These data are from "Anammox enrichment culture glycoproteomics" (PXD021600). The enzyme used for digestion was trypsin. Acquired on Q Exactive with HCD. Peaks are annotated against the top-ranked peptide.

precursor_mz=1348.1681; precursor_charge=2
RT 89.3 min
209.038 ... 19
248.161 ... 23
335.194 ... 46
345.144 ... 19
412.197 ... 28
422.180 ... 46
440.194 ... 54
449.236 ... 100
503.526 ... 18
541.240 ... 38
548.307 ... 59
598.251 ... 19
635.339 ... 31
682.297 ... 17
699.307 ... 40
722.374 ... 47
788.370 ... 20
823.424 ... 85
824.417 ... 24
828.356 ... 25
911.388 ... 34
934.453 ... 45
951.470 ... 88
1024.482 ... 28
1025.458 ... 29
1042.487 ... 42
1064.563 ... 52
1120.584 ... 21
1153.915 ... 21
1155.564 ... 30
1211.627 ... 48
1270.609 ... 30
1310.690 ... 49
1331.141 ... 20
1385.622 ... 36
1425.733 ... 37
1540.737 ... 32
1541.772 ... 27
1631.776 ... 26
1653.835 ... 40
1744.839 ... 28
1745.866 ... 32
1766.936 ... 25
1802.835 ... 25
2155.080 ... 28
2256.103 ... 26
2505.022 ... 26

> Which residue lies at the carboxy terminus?
Lysine, K.

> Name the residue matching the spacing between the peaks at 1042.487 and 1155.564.
Gap of 113.077 observed, consistent with residue mass 113.084 for leucine or isoleucine (L/I).

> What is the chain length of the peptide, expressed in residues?
It contains 25 residues.

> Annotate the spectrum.
248.161	y2
335.194	y3
449.236	y4
548.307	y5
635.339	y6
722.374	y7
823.424	y8
951.470	y9
1064.563	y10
1211.627	y11
1310.690	y12
1425.733	y13
1540.737	y14
1653.835	y15
1766.936	y16
2155.080	y20
2256.103	y21
440.194	b4
541.240	b5
598.251	b6
699.307	b7
828.356	b8
1042.487	b10
1155.564	b11
1270.609	b12
1385.622	b13
1631.776	b15
1744.839	b16
934.453	y9-17
422.180	b4-18
911.388	b9-18
1024.482	b10-18
1025.458	b10-17
412.197	a4

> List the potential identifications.
NTSHTGTETLLDDVFIQTSSVNSTK
P(correct): 0.99
Lower-ranked matches: none found

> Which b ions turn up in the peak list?
b4, b5, b6, b7, b8, b10, b11, b12, b13, b15 and b16.

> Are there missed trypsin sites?
No missed cleavages.

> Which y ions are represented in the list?
y2, y3, y4, y5, y6, y7, y8, y9, y10, y11, y12, y13, y14, y15, y16, y20 and y21.